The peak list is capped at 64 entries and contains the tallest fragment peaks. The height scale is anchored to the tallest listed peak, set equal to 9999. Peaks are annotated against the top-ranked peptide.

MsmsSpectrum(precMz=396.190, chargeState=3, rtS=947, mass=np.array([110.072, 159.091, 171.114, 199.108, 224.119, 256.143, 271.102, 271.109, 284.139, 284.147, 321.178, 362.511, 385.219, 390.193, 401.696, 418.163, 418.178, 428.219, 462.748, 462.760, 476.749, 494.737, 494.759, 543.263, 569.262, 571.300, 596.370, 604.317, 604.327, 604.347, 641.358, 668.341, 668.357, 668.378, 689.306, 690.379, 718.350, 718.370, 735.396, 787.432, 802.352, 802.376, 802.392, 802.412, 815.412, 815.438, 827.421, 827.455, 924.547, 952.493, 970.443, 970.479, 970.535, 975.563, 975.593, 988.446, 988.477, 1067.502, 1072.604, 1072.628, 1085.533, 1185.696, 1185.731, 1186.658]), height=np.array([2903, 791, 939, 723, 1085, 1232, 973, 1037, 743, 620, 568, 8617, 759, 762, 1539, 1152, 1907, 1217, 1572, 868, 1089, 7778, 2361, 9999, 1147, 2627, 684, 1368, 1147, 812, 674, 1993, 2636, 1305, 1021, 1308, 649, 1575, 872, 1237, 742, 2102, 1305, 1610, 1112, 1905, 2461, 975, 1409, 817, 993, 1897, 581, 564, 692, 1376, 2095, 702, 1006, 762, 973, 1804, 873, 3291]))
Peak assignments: y2 271.102, y3 418.178, y5 689.306, y6 802.392, y6++ 401.696, y7 988.477, y7++ 494.737, y8 1085.533, y8++ 543.263, y8+++ 362.511, b2 199.108, y7-H2O 970.443, y8-H2O 1067.502, a2 171.114, p-H2O+++ 390.193, int LRD 385.219, int WLRD 571.300, int PWLRD 668.357, immonium H 110.072, immonium W 159.091
Putative IDs:
1. TPWLRDFHD (0.99)
PTMs: none; Chemical formula: C55H75N15O15; Calculated monoisotopic mass: 1185.5567 Da; Share of listed intensity explained: 48%; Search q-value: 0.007; Observed mass: 1185.548 Da; Residues whose order the peaks leave open: R5-D6, H8-D9

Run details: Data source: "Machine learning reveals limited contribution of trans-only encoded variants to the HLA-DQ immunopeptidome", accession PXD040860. Organism: Homo sapiens. Conditions of this sample: run type: fraction series; strain: IHW09004; material: HLA-homozygous B lymphoblastoid cells; medium: RPMI with 15% fetal bovine serum and sodium pyruvate; extract: HLA-DQ-bound peptides (SPVL3 antibody affinity eluate); fraction: RP-HPLC fraction 21. Note that the peptides were measured with no protease digestion. Measurements were performed with TripleTOF 5600 as the instrument.